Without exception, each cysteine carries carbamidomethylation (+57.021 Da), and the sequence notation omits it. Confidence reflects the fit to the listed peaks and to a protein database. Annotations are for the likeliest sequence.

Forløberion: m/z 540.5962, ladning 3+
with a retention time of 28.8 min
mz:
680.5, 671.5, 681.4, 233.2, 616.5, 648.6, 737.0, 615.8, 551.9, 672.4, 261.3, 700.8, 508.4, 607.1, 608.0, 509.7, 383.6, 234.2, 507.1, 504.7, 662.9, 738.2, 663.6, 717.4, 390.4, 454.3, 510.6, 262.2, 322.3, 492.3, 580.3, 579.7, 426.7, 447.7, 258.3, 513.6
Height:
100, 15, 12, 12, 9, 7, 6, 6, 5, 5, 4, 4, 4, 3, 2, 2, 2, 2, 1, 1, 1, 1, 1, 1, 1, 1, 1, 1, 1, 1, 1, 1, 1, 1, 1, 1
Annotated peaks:
- 233.2: a2
- 261.3: b2
- 508.4: y8 2+
- 551.9: y9 2+
- 615.8: y10 2+
- 671.5: y11-H2O 2+
- 680.5: y11 2+
- 737.0: y12 2+
Leading candidate: FIEQSYSSVKEM[Oxidation]R (near certain)
PTMs: oxidation on M12
Molecular formula: C70H110N18O24S
Precursor mass error: +0.4 ppm
Intensity explained: 69%
Cleavages seen: 5 of 12
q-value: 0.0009
Protein: Sodium/potassium-transporting ATPase subunit alpha (ATP1A4, A0A344X2S4)
Residues: 468-480
Protein's organism: Sus scrofa
Order not shown by the fragments: Y6-R13

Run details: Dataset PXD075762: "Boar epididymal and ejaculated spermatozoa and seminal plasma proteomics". Material from Sus scrofa domesticus was analysed. The sample: strain: Pietrain; material: ejaculated spermatozoa; health: mature fertile; fraction: gel band 3; extract: SDS extraction, SDS-PAGE in-gel tryptic digest. The sample was digested using trypsin. Data were collected with CID fragmentation on LTQ Orbitrap Velos. MS2 resolution: low (0.5 m/z tolerance).